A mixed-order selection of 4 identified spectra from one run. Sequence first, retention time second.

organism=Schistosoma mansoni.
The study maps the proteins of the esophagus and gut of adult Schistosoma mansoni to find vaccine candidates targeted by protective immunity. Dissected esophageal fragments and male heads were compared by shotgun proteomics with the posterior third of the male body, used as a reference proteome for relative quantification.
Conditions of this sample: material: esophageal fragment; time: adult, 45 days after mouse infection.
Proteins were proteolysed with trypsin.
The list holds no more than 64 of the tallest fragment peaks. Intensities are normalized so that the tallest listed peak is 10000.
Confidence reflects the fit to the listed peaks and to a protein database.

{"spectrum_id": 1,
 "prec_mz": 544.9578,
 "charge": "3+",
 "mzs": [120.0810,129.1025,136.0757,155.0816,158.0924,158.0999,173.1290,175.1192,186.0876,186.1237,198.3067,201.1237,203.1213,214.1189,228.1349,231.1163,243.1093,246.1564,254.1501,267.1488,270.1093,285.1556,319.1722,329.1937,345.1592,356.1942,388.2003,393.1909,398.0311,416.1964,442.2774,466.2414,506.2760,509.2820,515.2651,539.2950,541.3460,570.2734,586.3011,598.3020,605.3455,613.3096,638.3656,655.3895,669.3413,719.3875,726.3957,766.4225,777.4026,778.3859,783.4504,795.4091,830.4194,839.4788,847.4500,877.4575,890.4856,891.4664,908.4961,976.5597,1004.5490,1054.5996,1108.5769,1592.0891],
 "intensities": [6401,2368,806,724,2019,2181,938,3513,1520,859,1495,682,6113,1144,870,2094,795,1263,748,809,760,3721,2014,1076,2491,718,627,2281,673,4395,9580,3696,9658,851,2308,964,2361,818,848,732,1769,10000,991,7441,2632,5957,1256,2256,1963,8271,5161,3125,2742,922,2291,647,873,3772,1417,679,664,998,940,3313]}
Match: MVNAVATVQNVIM(+15.99)AR (high, 99%)
Annotation: y1-NH3 (158.0924); y1 (175.1192); a2 (203.1213); b2 (231.1163); y2 (246.1564); internal-VNA (285.1556); y3-CH4SO (329.1937); b3 (345.1592); internal-NAVA (356.1942); a4 (388.2003); y3 (393.1909); b4 (416.1964); y4-CH4SO (442.2774); y4 (506.2760); b5 (515.2651); y5-CH4SO (541.3460); b6 (586.3011); y5 (605.3455); y6-CH4SO (655.3895); b7-H2O (669.3413); y6 (719.3875); y7-CH4SO (783.4504); y7-NH3 (830.4194); y7 (847.4500); y10-CH4SO (1054.5996)
RT: 59.2 min

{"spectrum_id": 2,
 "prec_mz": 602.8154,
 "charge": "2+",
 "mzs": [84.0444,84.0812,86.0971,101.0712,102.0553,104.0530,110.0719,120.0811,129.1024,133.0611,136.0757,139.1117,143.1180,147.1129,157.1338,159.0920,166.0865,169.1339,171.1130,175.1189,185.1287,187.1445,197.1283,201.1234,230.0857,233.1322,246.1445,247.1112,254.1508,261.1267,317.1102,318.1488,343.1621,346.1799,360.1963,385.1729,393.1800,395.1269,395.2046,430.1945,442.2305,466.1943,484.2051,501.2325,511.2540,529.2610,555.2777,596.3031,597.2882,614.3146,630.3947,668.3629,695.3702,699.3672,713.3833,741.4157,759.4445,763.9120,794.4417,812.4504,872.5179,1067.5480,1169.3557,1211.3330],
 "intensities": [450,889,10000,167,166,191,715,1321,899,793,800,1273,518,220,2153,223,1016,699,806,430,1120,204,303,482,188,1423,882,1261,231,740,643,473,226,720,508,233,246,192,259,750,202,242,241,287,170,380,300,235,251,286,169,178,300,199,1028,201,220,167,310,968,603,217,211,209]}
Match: ALSNDLVVM(+15.99)IGG (high, 99%)
Annotation: Imm-L/I (86.0971); Imm-M (104.0530); y2 (133.0611); internal-IG-CO (143.1180); a2 (157.1338); internal-IG (171.1130); b2 (185.1287); internal-LS (201.1234); internal-M(+15.99)I-CO (233.1322); y3 (246.1445); internal-VM(+15.99) (247.1112); b3-H2O (254.1508); internal-M(+15.99)I (261.1267); internal-SND (317.1102); internal-M(+15.99)IG (318.1488); internal-NDL (343.1621); internal-VVM(+15.99) (346.1799); internal-VM(+15.99)I (360.1963); y4 (393.1800); internal-LSND (430.1945); internal-NDLV (442.2305); b5-NH3 (484.2051); b5 (501.2325); b6-H2O (596.3031); b6-NH3 (597.2882); b6 (614.3146); b7-H2O (695.3702); b7 (713.3833); b8-H2O (794.4417); b8 (812.4504)
RT: 63.6 min

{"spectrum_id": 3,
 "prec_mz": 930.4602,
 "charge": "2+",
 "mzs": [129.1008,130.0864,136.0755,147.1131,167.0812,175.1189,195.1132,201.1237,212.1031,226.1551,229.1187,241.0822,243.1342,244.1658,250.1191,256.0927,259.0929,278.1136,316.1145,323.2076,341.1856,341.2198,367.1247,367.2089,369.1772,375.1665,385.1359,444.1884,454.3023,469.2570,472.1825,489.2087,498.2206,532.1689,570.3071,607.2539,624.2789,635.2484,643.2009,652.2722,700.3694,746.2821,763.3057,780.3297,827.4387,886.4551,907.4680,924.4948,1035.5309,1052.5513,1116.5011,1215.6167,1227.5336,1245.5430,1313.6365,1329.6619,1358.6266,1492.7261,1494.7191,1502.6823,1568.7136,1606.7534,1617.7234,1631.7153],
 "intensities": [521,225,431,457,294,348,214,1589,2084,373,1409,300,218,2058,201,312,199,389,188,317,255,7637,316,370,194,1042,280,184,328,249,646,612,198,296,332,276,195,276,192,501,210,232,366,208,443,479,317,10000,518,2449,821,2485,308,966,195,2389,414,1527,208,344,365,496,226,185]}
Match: GVPNYNYQPGSLTFFR (high, 99%)
Annotation: a2 (129.1008); Imm-Y (136.0755); y1 (175.1189); internal-SL (201.1237); internal-PN (212.1031); a3 (226.1551); internal-NY-CO (250.1191); internal-NY (278.1136); internal-PNY (375.1665); y3 (469.2570); internal-PNYN (489.2087); y4 (570.3071); internal-PNYNY (652.2722); internal-PNYNYQ (780.3297); y7 (827.4387); y8-NH3 (907.4680); y8 (924.4948); y9-NH3 (1035.5309); y9 (1052.5513); y10 (1215.6167); y11 (1329.6619); y12 (1492.7261); y13 (1606.7534)
RT: 62.6 min

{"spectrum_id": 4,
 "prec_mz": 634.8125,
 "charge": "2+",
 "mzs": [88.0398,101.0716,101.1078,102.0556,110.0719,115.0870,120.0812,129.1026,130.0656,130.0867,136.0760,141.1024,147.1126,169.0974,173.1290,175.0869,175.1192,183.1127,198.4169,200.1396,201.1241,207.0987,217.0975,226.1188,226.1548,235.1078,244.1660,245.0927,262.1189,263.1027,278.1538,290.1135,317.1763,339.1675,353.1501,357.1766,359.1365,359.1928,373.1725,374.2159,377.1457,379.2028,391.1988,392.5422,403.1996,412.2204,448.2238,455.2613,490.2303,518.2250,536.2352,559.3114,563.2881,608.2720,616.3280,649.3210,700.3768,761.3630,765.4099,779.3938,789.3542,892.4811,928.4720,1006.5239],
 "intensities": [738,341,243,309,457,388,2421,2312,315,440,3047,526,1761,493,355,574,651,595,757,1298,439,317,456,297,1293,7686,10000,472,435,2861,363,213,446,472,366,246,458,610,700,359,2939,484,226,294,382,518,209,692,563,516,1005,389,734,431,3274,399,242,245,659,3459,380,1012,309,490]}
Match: DFNLYGSIDPK (high, 99%)
Annotation: a1 (88.0398); Imm-K (101.1078); Imm-F (120.0812); y1-H2O (129.1026); y1-NH3 (130.0867); Imm-Y (136.0760); y1 (147.1126); internal-SI-CO (173.1290); internal-SI-H2O (183.1127); internal-SI (201.1241); y2-H2O (226.1548); a2 (235.1078); y2 (244.1660); b2-H2O (245.0927); internal-FN (262.1189); b2 (263.1027); b3-H2O (359.1365); y3 (359.1928); internal-GSID (373.1725); b3 (377.1457); internal-NLY (391.1988); b4 (490.2303); y5 (559.3114); y6 (616.3280); y7 (779.3938); y8 (892.4811); y9 (1006.5239)
RT: 57.7 min